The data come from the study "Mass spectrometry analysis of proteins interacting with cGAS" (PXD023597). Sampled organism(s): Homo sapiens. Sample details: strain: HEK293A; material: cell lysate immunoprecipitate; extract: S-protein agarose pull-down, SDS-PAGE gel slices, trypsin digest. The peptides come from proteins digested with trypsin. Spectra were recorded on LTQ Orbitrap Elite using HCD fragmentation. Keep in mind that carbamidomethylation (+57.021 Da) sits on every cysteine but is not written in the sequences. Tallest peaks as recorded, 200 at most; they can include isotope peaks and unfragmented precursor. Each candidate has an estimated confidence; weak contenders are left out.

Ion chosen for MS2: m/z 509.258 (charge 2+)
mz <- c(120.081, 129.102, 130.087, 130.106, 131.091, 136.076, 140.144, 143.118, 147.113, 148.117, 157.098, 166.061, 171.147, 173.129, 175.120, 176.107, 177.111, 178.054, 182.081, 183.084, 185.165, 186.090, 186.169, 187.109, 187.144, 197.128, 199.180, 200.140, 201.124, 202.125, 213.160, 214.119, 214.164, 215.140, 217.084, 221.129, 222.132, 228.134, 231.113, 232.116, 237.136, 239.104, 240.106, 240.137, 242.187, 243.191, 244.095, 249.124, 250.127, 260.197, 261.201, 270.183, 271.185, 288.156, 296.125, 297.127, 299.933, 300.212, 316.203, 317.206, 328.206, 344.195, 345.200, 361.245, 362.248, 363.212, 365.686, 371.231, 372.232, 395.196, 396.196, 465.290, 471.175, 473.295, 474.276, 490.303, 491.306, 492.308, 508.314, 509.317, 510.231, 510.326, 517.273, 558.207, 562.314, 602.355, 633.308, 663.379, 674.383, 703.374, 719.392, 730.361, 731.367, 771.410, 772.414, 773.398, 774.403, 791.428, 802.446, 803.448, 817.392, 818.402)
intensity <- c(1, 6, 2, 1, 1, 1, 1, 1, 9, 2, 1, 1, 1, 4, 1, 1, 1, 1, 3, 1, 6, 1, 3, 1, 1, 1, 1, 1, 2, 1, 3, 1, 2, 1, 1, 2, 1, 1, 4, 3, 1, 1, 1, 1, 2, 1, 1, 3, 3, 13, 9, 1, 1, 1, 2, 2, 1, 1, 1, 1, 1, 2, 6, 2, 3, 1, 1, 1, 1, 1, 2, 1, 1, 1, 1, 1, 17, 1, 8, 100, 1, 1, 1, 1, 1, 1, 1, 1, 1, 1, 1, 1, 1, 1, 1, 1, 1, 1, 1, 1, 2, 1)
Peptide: SLSPEQ[Deamidated]DIK
Confidence: 0.95
Chemical formula: C43H72N10O18
Calculated monoisotopic mass: 1016.5026 Da
From protein: Acyl-coenzyme A thioesterase 9, mitochondrial (ACOT9, Q9Y305)
Stretches of unproven order: S1-L2, E5-D7
Peaks accounted for: 129.102 = y1-H2O; 130.087 = y1-NH3; 130.106 = y1-H2O isotope; 131.091 = y1-NH3 isotope; 147.113 = y1; 148.117 = y1 isotope; 173.129 = a2; 201.124 = b2; 202.125 = b2 isotope; 242.187 = y2-H2O; 260.197 = y2; 288.156 = b3; 365.686 = y6++; 471.175 = int PEQ[Deamidated]D; 633.308 = y5; 730.361 = y6; 731.367 = y6 isotope; 817.392 = y7; 818.402 = y7 isotope